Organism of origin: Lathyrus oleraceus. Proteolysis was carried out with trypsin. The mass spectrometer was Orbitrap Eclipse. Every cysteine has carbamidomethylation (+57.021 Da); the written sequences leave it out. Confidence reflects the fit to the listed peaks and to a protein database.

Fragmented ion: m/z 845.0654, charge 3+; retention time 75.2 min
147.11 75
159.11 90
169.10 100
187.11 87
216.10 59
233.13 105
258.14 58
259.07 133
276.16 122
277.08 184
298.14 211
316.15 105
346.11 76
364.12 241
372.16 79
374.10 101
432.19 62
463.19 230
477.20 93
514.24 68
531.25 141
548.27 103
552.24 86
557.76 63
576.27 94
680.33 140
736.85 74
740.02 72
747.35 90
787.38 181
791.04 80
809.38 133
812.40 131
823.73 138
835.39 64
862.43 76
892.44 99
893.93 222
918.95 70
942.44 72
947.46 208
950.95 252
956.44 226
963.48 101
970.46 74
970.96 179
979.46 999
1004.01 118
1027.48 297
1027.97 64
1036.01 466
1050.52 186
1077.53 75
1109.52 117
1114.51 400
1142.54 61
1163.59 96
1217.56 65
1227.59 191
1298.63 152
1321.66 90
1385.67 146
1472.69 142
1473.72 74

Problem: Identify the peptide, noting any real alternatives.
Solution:
* VSEM[+15.9949]LGNVNTSSALSAFEKM[+15.9949]EEK [very strong]

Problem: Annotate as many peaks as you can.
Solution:
147.11	y(1)
159.11	a(2)
169.10	b(2)-H2O
187.11	b(2)
216.10	internal NT
258.14	y(2)-H2O
259.07	internal EM[+15.9949]-H2O
276.16	y(2)
277.08	internal EM[+15.9949]
298.14	b(3)-H2O
316.15	b(3)
346.11	internal SEM[+15.9949]-H2O
364.12	internal SEM[+15.9949]
432.19	internal M[+15.9949]LGN
463.19	b(4)
477.20	internal SEM[+15.9949]L
514.24	y(8)++
548.27	a(5)
552.24	y(4)
557.76	y(9)++
576.27	b(5)
680.33	y(5)
736.85	y(13)++
740.02	y(20)+++
747.35	b(7)
787.38	y(14)++
809.38	y(6)
823.73	prec-CH4SO+++
835.39	y(15)-H2O++
892.44	y(7)-CH4SO
893.93	y(16)++
918.95	y(17)-CH4SO++
942.44	b(9)-H2O
947.46	y(18)-CH4SO++
950.95	y(17)++
956.44	y(7)
963.48	y(8)-CH4SO
970.46	y(18)-H2O++
970.96	y(18)-NH3++
979.46	y(18)++
1004.01	y(19)-CH4SO++
1027.48	y(8)
1036.01	y(19)++
1050.52	y(9)-CH4SO
1077.53	y(20)-CH4SO++
1109.52	y(20)++
1114.51	y(9)
1163.59	y(10)-CH4SO
1217.56	y(22)++
1227.59	y(10)
1298.63	y(11)
1321.66	y(12)-CH4SO
1385.67	y(12)
1472.69	y(13)